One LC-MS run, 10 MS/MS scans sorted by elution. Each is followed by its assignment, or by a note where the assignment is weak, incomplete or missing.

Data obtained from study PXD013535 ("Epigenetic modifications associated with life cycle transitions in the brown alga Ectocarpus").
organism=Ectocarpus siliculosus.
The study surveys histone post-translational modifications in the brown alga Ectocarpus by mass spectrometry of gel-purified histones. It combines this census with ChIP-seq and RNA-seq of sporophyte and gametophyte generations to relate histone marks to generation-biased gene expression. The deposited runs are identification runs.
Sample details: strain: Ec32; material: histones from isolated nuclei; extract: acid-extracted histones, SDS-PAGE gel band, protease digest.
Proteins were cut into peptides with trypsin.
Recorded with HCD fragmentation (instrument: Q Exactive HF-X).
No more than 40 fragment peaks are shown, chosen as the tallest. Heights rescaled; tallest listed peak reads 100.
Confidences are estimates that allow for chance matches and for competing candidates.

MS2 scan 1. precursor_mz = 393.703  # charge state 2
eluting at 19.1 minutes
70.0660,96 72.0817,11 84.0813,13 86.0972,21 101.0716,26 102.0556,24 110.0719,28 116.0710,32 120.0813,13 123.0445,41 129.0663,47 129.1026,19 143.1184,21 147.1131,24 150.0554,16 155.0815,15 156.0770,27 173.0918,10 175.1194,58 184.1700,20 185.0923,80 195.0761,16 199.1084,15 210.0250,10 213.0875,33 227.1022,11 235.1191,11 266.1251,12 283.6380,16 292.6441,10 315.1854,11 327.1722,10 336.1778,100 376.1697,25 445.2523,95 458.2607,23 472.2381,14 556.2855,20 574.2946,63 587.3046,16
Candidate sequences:
1. AGAEEK(me)AP: uncertain, 40%
2. AGAEE(me)KAP: outside chance, 15%
3. another sequence or form: uncertain, 45%
Peak assignments (best match): immonium P 70.0660, a2 101.0716, immonium E 102.0556, y1 116.0710, b2 129.0663, y4 458.2607, internal-AEEK(me) 472.2381, y5 587.3046

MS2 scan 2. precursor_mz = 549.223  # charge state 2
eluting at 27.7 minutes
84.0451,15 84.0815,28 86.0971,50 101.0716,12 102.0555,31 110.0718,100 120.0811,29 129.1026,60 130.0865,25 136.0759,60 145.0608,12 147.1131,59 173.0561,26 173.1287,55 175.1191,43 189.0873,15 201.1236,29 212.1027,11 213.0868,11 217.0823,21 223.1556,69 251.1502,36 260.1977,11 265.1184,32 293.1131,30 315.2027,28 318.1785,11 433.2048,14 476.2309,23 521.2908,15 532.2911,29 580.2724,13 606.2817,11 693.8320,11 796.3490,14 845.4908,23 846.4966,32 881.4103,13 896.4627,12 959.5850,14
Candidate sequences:
1. DGETDFN(deam)GNK: probable, 95%
Mods: deamidation on N7; Share of listed intensity explained: 30%; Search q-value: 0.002; Protein: PsbP C-terminal domain-containing protein (Esi_0368_0002, D8LLI1); Taxon: Ectocarpus siliculosus
Peak assignments: immonium E-H2O 84.0451, immonium K-NH3 84.0815, immonium E 102.0555, immonium F 120.0811, y1-H2O 129.1026, y1-NH3 130.0865, a2 145.0608, y1 147.1131, b2 173.0561, y3 318.1785, y4 433.2048, y5 580.2724, y7 796.3490

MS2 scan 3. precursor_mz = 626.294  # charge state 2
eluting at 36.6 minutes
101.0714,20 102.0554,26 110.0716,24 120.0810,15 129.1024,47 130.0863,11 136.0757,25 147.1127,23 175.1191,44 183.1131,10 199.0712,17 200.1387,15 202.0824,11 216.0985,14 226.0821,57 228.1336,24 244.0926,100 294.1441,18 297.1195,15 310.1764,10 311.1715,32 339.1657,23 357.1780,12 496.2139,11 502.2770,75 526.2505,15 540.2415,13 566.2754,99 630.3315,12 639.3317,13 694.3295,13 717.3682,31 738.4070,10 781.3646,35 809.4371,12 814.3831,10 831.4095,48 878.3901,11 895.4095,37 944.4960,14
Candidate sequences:
1. ENINSQPFM(ox)R: probable, 90%
2. ENINSQP(ox)FMR: outside chance, 5%
Mods: oxidation on M9; Share of listed intensity explained: 71%; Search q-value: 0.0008; Protein: Ribulose bisphosphate carboxylase large chain (rbcL, P24313); Taxon: Ectocarpus siliculosus; Specificity: one end was not made by the enzyme
Peak assignments (best match): immonium Q 101.0714, a1 102.0554, immonium F 120.0810, y1 175.1191, internal-NI-CO 200.1387, internal-NS 202.0824, a2 216.0985, b2-H2O 226.0821, internal-NI 228.1336, b2 244.0926, b3-H2O 339.1657, b3 357.1780, y4-CH4SO 502.2770, b5-H2O 540.2415, y4 566.2754, y5-CH4SO 630.3315, y5 694.3295, y6-CH4SO 717.3682, y6 781.3646, y7-CH4SO 831.4095, y7-NH3 878.3901, y7 895.4095, y8-CH4SO 944.4960

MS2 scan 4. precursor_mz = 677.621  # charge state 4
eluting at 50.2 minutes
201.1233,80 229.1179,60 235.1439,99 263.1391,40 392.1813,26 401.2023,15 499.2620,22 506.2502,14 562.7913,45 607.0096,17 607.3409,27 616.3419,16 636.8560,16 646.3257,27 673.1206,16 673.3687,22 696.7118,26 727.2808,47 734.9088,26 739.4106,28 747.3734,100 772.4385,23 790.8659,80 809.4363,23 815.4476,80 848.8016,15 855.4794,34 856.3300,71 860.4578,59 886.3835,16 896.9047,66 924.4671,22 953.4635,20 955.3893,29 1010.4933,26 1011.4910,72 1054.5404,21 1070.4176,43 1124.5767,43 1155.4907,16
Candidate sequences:
1. YVEVKHGRIAMLAIAGHLTQQNTR picked at isotope +1: probable, 90%
Mods: none; Share of listed intensity explained: 53%; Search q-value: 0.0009
Peak assignments: internal-VE-CO 201.1233, internal-VE 229.1179, a2 235.1439, b2 263.1391, b3 392.1813, y8²⁺ 499.2620, b17³⁺ 616.3419, y5 646.3257, precursor-NH3⁴⁺ 673.1206, precursor-NH3⁴⁺ isotope 673.3687, y19³⁺ 696.7118, b13²⁺ 734.9088, y20³⁺ 739.4106, y6 747.3734, y21³⁺ 772.4385, y22³⁺ 815.4476, b16²⁺ 855.4794, y7 860.4578, y9 1054.5404

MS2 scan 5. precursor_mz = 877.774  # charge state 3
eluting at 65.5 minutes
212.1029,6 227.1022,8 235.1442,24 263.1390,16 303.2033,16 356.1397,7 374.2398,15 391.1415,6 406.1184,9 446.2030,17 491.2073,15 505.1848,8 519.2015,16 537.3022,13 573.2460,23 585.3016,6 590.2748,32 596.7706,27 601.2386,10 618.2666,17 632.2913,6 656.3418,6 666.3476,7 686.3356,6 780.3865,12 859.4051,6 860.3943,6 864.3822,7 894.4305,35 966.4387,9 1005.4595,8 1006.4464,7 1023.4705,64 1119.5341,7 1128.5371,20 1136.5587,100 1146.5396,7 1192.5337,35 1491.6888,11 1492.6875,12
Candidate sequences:
1. NPETNLKLINTGAAPEYM(ox)AYQFK picked at isotope +2: probable, 90%
Mods: oxidation on M18; Share of listed intensity explained: 37%; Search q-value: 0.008; Protein: Glyceraldehyde-3-phosphate dehydrogenase (GAP, D7FSU9); Taxon: Ectocarpus siliculosus
Peak assignments: b2 212.1029, y4 585.3016, y9²⁺ 596.7706, y10²⁺ 632.2913, y5 656.3418, b7-NH3 780.3865, y15²⁺ 860.3943, y7 966.4387, y9-CH4SO 1128.5371, y20-NH3²⁺ 1136.5587, y9 1192.5337, y13 1492.6875

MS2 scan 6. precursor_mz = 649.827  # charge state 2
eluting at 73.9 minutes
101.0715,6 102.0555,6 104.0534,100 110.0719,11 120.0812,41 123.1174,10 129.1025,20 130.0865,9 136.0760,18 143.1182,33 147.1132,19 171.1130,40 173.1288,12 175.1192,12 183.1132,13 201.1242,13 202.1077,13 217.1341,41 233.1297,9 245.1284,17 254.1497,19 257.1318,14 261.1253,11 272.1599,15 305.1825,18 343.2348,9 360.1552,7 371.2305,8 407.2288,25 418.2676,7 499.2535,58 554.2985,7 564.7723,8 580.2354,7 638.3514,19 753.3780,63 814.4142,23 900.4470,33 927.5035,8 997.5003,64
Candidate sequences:
1. GLMPFN(deam)GYISAK: secure, 99%
Mods: deamidation on N6; Share of listed intensity explained: 76%; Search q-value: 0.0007; Protein: Eukaryotic elongation factor-1 B beta (EEF1Bbeta, D8LPS7); Taxon: Ectocarpus siliculosus
Peak assignments: immonium M 104.0534, immonium F 120.0812, y1-H2O 129.1025, y1-NH3 130.0865, immonium Y 136.0760, a2 143.1182, y1 147.1132, b2 171.1130, y2-NH3 201.1242, internal-PF-CO 217.1341, internal-PF 245.1284, internal-ISA-H2O 254.1497, internal-ISA 272.1599, y3 305.1825, internal-PFN(deam) 360.1552, y4 418.2676, y9²⁺ 499.2535, y10²⁺ 564.7723, y6 638.3514, y7 753.3780, y8 900.4470, y9 997.5003

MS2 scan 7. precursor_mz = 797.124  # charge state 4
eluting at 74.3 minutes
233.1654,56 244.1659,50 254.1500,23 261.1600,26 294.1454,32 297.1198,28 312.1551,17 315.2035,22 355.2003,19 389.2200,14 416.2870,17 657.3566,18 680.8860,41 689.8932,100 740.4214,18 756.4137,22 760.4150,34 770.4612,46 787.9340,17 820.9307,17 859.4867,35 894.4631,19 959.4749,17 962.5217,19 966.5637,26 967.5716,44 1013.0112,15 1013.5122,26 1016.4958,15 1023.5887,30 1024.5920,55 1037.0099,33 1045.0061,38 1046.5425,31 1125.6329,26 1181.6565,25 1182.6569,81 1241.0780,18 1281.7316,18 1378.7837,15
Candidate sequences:
1. LFQGQMN(deam)GGYGDEFELSHEKM(ox)PWAGLVK: probable, 90%
Mods: deamidation on N7 and oxidation on M21; Share of listed intensity explained: 32%; Protein: alkaline phosphatase (Esi_0002_0097, D7FQ12); Taxon: Ectocarpus siliculosus
Peak assignments: a2 233.1654, y5²⁺ 244.1659, b2 261.1600, b3 389.2200, y4 416.2870, y13²⁺ 756.4137, y7 770.4612, y14²⁺ 820.9307, y15²⁺ 894.4631, y18-CH4SO²⁺ 1013.0112, y18-CH4SO²⁺ isotope 1013.5122, y17²⁺ 1016.4958, y18²⁺ 1045.0061, y22²⁺ 1241.0780

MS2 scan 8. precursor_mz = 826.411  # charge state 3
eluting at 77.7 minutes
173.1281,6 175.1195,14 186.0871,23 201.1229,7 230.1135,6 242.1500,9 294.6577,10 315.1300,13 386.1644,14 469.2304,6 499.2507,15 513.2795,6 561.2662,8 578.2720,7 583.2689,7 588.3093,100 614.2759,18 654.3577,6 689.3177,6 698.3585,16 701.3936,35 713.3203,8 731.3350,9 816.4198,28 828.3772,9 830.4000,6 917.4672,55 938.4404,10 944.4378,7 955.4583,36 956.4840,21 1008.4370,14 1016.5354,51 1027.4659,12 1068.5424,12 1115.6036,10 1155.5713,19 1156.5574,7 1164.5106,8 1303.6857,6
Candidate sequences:
1. GQEALDPSTGAFSTVVTDIPAGSSR(me): uncertain, 50%
2. another sequence or form: uncertain, 50%
Peak assignments: internal-TV-CO 173.1281, b2 186.0871, internal-TV 201.1229, internal-TGA 230.1135, y6²⁺ 294.6577, b3 315.1300, b4 386.1644, b5 499.2507, internal-PSTGAF 561.2662, y6 588.3093, b6 614.2759, y7 701.3936, y8 816.4198, y9 917.4672, y10 1016.5354, b11 1027.4659, y11 1115.6036, y13 1303.6857

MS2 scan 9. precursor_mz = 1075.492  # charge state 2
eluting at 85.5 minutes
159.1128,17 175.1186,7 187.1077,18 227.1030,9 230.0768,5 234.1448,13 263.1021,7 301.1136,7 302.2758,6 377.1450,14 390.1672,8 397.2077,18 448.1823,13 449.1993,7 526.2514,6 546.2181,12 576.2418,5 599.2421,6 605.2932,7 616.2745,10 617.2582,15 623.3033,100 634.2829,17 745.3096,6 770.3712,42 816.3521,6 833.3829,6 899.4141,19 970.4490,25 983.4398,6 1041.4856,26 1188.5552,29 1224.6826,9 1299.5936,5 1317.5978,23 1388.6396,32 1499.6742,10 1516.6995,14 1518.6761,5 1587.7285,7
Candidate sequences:
1. SVFDNAQAEFAAEFPEYSK: secure, 99%
Mods: none; Share of listed intensity explained: 93%; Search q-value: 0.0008; Protein: CAB/ELIP/HLIP superfamily of protein (Esi_0256_0036, D7FTS3); Taxon: Ectocarpus siliculosus; Specificity: one end was not made by the enzyme
Peak assignments: a2 159.1128, b2 187.1077, internal-PE 227.1030, internal-DN 230.0768, y2 234.1448, internal-FD 263.1021, internal-DNA 301.1136, internal-FDN 377.1450, internal-PEY 390.1672, y3 397.2077, internal-FDNA 448.1823, b4 449.1993, y4 526.2514, b5-NH3 546.2181, y5-H2O 605.2932, b6-H2O 616.2745, b6-NH3 617.2582, y5 623.3033, b6 634.2829, b7-NH3 745.3096, y6 770.3712, b8-NH3 816.3521, b8 833.3829, y7 899.4141, y8 970.4490, y9 1041.4856, y10 1188.5552, y11-H2O 1299.5936, y11 1317.5978, y12 1388.6396, y13-NH3 1499.6742, y13 1516.6995, y14 1587.7285

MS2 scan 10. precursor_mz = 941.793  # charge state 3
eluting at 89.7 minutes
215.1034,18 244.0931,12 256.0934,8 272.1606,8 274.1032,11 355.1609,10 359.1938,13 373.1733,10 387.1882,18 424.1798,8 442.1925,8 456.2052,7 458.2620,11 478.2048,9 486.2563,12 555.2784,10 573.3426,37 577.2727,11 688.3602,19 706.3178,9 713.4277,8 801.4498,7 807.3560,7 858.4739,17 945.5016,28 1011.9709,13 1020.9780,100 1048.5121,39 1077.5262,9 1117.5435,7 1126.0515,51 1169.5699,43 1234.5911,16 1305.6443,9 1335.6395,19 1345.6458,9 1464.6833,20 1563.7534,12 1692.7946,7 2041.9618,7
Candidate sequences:
1. VDTGLSPLPGGHEVETWCSGLDGLVER: secure, 99%
Mods: none; Share of listed intensity explained: 88%; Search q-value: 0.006; Protein: Fructose-bisphosphate aldolase (FBA1, D7FNZ9); Taxon: Ectocarpus siliculosus
Peak assignments: b2 215.1034, internal-DTG-H2O 256.0934, internal-TGL 272.1606, internal-DTG 274.1032, b4-H2O 355.1609, internal-TGLS 359.1938, b4 373.1733, internal-DTGL 387.1882, a5 458.2620, internal-PGGHE 478.2048, b5 486.2563, b6-H2O 555.2784, y5 573.3426, internal-PGGHEV 577.2727, y6 688.3602, y7 801.4498, y8 858.4739, y9 945.5016, b20²⁺ 1011.9709, y19²⁺ 1020.9780, y10 1048.5121, y20²⁺ 1077.5262, y21-NH3²⁺ 1117.5435, y21²⁺ 1126.0515, y22²⁺ 1169.5699, y11 1234.5911, y12 1335.6395, y13 1464.6833, y14 1563.7534, y15 1692.7946